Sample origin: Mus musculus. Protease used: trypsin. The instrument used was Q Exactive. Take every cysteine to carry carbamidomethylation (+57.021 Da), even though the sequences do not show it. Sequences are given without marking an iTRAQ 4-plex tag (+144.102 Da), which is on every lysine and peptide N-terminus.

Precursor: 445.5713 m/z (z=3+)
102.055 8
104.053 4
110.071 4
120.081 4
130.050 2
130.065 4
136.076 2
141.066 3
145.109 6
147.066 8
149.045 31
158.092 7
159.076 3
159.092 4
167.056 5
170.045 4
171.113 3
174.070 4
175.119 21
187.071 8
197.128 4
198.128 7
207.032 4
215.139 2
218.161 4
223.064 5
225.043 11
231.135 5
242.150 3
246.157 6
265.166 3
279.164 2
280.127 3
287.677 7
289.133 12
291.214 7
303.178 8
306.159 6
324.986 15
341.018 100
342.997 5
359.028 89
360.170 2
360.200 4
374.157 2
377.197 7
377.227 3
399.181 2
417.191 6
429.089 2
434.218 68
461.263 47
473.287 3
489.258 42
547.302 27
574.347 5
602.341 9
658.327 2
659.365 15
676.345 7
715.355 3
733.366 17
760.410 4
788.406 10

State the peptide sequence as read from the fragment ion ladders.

The 3+ precursor ion, m/z 445.5713, has neutral mass 1333.692 Da.

The y-ion series, read from the C-terminus, with a start of 19.018 (water plus a proton):
y1 175.119: +156.101 = R
y2 306.159: +131.040 = M
y3 377.197: +71.038 = A
y4 434.218: +57.021 = G
y5 547.302: +113.084 = L/I
y6 676.345: +129.043 = E
y7 733.366: +57.021 = G
MH+ - last y ion: 601.33 = a stretch that the mass alone does not identify

b series from the N-terminal end, starting value H+ (1.007):
b1 246.157: +245.150 = T with the terminal +144.10
b2 303.178: +57.021 = G
b3 489.258: +186.080 = W
b4 602.341: +113.083 = L/I
b5 659.365: +57.024 = G
b6 788.406: +129.041 = E

The peptide in the match is TGWIGELGAMR, at 1333.693 Da by calculation. Note that the steps do not separate L from I.

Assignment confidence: secure
Assigned peaks:
  102.06 immonium E
  104.05 immonium M
  145.11 tag ion
  158.09 y1-NH3
  159.08 internal GE-CO
  159.09 immonium W
  171.11 internal IG
  175.12 y1
  187.07 internal GE
  218.16 a1
  242.15 internal LGA
  246.16 b1
  289.13 y2-NH3
  303.18 b2
  306.16 y2
  360.17 y3-NH3
  377.20 y3
  417.19 y4-NH3
  434.22 y4
  461.26 a3
  489.26 b3
  547.30 y5
  574.35 a4
  602.34 b4
  659.37 b5
  676.35 y6
  715.36 y7-H2O
  733.37 y7
  760.41 a6
  788.41 b6